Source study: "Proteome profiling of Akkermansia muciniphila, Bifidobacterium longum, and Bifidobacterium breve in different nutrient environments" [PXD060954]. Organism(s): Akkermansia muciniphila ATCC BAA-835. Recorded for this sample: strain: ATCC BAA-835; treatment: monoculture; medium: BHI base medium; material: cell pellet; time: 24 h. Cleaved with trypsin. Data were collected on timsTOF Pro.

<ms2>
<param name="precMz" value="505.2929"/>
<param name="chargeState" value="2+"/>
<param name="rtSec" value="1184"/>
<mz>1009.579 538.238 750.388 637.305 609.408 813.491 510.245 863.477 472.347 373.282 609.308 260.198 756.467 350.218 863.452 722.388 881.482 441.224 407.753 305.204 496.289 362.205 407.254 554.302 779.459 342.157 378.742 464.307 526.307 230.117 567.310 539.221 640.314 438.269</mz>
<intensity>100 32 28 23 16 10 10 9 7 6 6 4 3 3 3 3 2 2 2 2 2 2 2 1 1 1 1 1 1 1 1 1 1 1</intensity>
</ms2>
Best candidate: VN(-nh3)GFHVILK [0.75]
Fragment ions: 260.198 y2, 305.204 y5^2, 342.157 int. GFH, 350.218 int. HVI, 373.282 y3, 378.742 y6^2, 407.254 y7^2, 441.224 int. GFHV, 472.347 y4, 496.289 precursor-H2O^2, 510.245 a5, 538.238 b5, 609.308 a6, 609.408 y5, 637.305 b6, 750.388 b7, 756.467 y6, 813.491 y7, 863.477 b8, 1009.579 precursor